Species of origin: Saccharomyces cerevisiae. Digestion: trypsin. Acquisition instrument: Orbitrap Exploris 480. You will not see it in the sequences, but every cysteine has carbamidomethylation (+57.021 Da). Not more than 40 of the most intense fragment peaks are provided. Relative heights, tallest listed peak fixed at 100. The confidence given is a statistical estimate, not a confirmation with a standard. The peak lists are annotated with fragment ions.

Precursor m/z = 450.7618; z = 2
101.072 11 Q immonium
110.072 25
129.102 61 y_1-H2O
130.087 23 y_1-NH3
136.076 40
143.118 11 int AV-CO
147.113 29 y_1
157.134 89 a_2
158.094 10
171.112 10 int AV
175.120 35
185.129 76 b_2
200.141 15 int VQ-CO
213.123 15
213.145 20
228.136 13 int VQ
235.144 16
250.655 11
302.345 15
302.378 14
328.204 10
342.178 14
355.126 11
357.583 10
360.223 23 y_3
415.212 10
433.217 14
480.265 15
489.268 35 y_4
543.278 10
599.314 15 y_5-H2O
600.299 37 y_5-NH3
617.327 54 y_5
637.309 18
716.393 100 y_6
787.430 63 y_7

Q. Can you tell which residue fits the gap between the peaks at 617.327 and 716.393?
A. The spacing comes out at 99.066. That corresponds to valine (V), residue mass 99.068.

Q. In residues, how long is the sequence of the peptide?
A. 8 residues in total.

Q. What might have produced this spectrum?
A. LAVQENVK
ID confidence: near certain, 99%
Runners-up: nothing close

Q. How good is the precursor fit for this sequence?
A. +1.6 ppm, based on a calculated m/z of 450.7611.